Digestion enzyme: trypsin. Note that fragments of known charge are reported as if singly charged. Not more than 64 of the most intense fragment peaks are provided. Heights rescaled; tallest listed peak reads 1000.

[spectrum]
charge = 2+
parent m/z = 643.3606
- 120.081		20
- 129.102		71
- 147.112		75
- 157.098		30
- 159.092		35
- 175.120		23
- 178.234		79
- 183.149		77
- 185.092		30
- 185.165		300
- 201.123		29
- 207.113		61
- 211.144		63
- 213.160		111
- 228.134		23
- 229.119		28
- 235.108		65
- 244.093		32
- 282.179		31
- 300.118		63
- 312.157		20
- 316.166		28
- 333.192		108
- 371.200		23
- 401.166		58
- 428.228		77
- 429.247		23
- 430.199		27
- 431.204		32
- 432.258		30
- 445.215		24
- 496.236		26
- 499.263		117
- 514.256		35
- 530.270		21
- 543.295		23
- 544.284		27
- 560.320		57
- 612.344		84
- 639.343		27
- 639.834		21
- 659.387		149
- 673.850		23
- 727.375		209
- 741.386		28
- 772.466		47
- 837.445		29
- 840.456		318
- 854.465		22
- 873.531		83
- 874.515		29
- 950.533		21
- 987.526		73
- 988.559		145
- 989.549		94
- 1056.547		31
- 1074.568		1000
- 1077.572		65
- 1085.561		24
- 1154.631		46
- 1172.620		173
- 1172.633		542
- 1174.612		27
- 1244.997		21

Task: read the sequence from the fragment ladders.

The uncharged mass of the precursor at m/z 643.3606 (2+) is 1284.707 Da.

y series, C-terminal residue first, counted from water plus a proton (19.018):
y1 147.112: +128.094 = K
y2 333.192: +186.080 = W
y3 432.258: +99.066 = V
y4 560.320: +128.062 = Q
y5 659.387: +99.067 = V
y6 772.466: +113.079 = L/I
y7 873.531: +101.065 = T
y8 988.559: +115.028 = D
y10 1172.633: +184.074 = a mass that would fit P + S
Between the last y ion and the whole peptide (MH+): 113.08 = L/I

The b-ion series, read from the N-terminus, with a start of 1.007 (one proton):
b2 211.144: +210.137 = a mass that would fit L/I + P
b? 514.256: +303.112 = residues not identified by this step
b? 854.465: +340.209 = residues not identified by this step
The last b ion falls 413.24 short of MH+ minus water, which corresponds to residues not identified by this step

Given the precursor mass, the b ion at 211.144 and the y ion at 1172.633 break bonds that are 97.06 apart: P
Given the precursor mass, the b ion at 211.144 and the y ion at 988.559 break bonds that are 87.02 apart: S

The match is the peptide LPSDTIVQVWK. Its calculated mass is 1284.708 Da. The ladders do not distinguish L from I.

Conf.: 0.99
Peak identities:
129.102,y1-H2O
147.112,y1
159.092,immonium W
183.149,a2
211.144,b2
300.118,internal-PSD
316.166,y2-NH3
333.192,y2
401.166,internal-PSDT
432.258,y3
496.236,b5-H2O
514.256,b5
543.295,y4-NH3
560.320,y4
659.387,y5
772.466,y6
837.445,b8-NH3
854.465,b8
873.531,y7
988.559,y8
1154.631,y10-H2O
1172.633,y10